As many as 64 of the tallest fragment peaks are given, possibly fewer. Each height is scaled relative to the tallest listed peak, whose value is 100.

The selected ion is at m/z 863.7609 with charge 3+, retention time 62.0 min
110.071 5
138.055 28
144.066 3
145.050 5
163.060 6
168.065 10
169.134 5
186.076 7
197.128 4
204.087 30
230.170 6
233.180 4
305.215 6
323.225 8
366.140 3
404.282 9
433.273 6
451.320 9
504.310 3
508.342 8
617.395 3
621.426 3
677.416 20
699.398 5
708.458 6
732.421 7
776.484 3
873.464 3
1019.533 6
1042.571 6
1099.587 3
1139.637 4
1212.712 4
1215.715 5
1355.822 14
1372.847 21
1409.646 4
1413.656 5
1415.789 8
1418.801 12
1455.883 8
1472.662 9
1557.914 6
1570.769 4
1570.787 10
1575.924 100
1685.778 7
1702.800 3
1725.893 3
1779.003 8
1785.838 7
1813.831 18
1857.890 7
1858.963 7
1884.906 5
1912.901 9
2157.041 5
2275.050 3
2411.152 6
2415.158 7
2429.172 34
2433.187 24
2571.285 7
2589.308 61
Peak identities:
y(1) +K(tmtpro)	451.320
y(2) +G	508.342
y(3) +L	621.426
y(4) +S	708.458
ox HexNAc fragment	138.055
ox HexNAc fragment	144.066
ox HexNAc-2H2O	168.065
ox HexNAc-H2O	186.076
ox HexNAc	204.087
ox HexHexNAc	366.140
Y0	1372.847
Y1	1575.924
Y2	1779.003
tag ion	305.215
Suggested sequence: (tmtpro)-FN(HexNAc2Hex5)VSLGK(tmtpro) (prob. 90%)
Modifications: a TMTpro tag on the N-terminus, an N-glycan of composition HexNAc2Hex5 on N2 and a TMTpro tag on K7
Elemental formula: C97[13C]14H183N13[15N]4O51
Precursor mass error: +0.3 ppm
Matched intensity: 36%
Stretches of unproven order: F1-V3

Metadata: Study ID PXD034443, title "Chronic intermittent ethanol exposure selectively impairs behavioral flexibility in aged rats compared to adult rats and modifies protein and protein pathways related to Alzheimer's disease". Sample from Rattus norvegicus. Sample details: material: hippocampus; time: aged (70 weeks old at start); tmt mix: ethanol gavage and water gavage rats; fraction: 14. Digestion enzyme: trypsin. The mass spectrometer was Q Exactive HF.